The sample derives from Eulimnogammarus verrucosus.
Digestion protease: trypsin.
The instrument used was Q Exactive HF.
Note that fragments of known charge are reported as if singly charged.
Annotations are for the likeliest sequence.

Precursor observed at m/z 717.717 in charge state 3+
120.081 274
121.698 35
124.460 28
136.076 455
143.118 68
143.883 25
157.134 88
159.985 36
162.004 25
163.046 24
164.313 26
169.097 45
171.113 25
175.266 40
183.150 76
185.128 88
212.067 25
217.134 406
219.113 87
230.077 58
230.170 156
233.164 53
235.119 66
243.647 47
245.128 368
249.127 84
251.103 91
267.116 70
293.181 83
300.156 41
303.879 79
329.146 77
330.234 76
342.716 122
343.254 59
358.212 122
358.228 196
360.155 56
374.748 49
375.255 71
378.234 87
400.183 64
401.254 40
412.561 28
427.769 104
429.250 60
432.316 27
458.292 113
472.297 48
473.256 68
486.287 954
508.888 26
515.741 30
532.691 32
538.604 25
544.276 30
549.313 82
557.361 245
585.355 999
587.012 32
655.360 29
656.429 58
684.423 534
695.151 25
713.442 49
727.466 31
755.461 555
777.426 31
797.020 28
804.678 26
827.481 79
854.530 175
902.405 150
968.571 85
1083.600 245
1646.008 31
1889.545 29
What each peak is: y(2) = 249.127, b(2) = 358.228, b(3) = 486.287, b(4) = 585.355, b(5) = 684.423, b(6) = 755.461, b(7) = 854.530, b(8) = 968.571, b(9) = 1083.600, a(2) = 330.234, a(3) = 458.292, a(4) = 557.361, a(5) = 656.429, a(6) = 727.466, int(VA-CO) = 143.118, int(IA-CO) = 157.134, int(VA) = 171.113, int(IA) = 185.128, int(PF-CO) = 217.134, int(ND) = 230.077, int(PF) = 245.128, int(ALD) = 300.156, int(VND) = 329.146, int(PFI) = 358.212, int(DPF) = 360.155, int(AVND) = 400.183, int(PFIA) = 429.250, imm. F = 120.081, imm. Y = 136.076, intact tag = 230.170
Proposed peptide: (tmt)-GAQVVAVNDPFIALDYMV (confident, 99%)
Molecular formula: C96[13C]4H156N21[15N]O28S; Calculated mass: 2150.1285 Da; Backbone bonds with an ion: 9 of 17; Source protein: glyceraldehyde-3-phosphate dehydrogenase (phosphorylating) (Gapdh, A0A075E2F3); Precursor neutral mass: 2150.129 Da; Specificity: one end was not made by the enzyme; Residues whose order the peaks leave open: G1-A2, P10-Y16, M17-V18